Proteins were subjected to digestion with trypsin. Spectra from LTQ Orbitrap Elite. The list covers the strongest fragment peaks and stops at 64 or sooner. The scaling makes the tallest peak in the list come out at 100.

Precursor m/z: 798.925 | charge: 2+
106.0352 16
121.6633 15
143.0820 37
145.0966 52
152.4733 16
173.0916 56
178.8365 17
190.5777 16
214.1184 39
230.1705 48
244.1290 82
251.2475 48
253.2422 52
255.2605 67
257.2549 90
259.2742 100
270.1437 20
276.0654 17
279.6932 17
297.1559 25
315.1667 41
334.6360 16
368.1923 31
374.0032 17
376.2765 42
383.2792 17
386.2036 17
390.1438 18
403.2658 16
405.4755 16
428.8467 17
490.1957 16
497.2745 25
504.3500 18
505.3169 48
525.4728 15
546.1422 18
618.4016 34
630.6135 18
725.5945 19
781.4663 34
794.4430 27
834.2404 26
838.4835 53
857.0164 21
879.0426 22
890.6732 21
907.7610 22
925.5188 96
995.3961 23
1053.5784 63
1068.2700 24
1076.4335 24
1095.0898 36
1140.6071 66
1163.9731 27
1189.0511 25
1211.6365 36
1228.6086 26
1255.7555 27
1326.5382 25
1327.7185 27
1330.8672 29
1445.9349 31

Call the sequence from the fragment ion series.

For the precursor at m/z 798.925 in charge state 2+, the neutral mass is 1595.835 Da.

y fragments, read from the C-terminus, starting with one water and one proton (19.018):
y1 376.2765: +357.2587 = K(+229.16)
y2 505.3169: +129.0404 = E
y3 618.4016: +113.0847 = L/I
y4 781.4663: +163.0647 = Y
y5 838.4835: +57.0172 = G
y6 925.5188: +87.0353 = S
y7 1053.5784: +128.0596 = Q
y8 1140.6071: +87.0287 = S
y9 1211.6365: +71.0294 = A
From the last y ion up to MH+: 385.21 = a stretch of undetermined residues

The b ladder begins at 1.007 (a proton) and is read from the N-terminus:
b2 173.0916: +172.0843 = maybe A + T; order not shown
b3 244.1290: +71.0374 = A
b4 315.1667: +71.0377 = A
b5 386.2036: +71.0369 = A

Partial sequence: [172.0843 Da]AAAASQSGYLEK[TMT6plex]. I and L are not distinguished.

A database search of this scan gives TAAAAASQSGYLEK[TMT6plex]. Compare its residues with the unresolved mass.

Gap 172.0843 -> TA (172.085)
The whole peptide comes to 1595.836 Da, against 1595.835 measured.

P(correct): 99%
Interpreted peaks: 145.0966 [a2], 173.0916 [b2], 214.1184 [int(AAA)], 230.1705 [whole tag], 244.1290 [b3], 297.1559 [b4-H2O], 315.1667 [b4], 368.1923 [b5-H2O], 376.2765 [y1], 386.2036 [b5], 505.3169 [y2], 618.4016 [y3], 781.4663 [y4], 838.4835 [y5], 925.5188 [y6], 1053.5784 [y7], 1140.6071 [y8], 1211.6365 [y9]